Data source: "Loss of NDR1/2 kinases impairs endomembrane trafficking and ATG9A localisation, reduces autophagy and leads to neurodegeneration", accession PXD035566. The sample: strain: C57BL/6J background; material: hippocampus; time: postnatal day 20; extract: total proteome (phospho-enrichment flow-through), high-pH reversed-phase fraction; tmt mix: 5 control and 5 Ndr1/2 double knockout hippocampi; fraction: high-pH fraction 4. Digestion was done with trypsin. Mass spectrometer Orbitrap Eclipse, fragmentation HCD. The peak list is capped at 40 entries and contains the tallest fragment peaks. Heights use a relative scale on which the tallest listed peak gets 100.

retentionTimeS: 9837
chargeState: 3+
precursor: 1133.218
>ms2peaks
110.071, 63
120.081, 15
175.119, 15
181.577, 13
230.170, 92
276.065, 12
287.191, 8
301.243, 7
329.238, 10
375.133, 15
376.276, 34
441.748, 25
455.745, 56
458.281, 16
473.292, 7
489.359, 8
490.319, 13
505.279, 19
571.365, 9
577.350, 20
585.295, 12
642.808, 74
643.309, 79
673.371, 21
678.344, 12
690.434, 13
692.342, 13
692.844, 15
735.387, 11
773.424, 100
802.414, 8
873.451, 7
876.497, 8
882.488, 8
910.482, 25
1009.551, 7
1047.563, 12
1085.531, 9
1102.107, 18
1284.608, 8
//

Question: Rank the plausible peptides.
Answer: [+229.1629]-VELSDHVC[+57.0215]DVVFALFDC[+57.0215]DGNGELSNK[+229.1629] (99%)

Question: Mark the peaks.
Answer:
110.07  imm(H)
120.08  imm(F)
230.17  intact tag
276.07  internal C[+57.0215]D
301.24  a1
329.24  b1
375.13  internal VC[+57.0215]D
376.28  y1
455.75  b6²⁺
458.28  b2
473.29  y2-NH3
490.32  y2
505.28  b7²⁺
571.37  b3
577.35  y3
585.30  b8²⁺
642.81  b9²⁺
643.31  b9²⁺+i
690.43  y4
692.34  b10²⁺
692.84  b10²⁺+i
773.42  b5
876.50  y6
882.49  a6
910.48  b6
1009.55  b7
1047.56  y8
1284.61  b9

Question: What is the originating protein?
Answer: Calcium uptake protein 1, mitochondrial (Micu1, Q8VCX5), residues 408 to 433.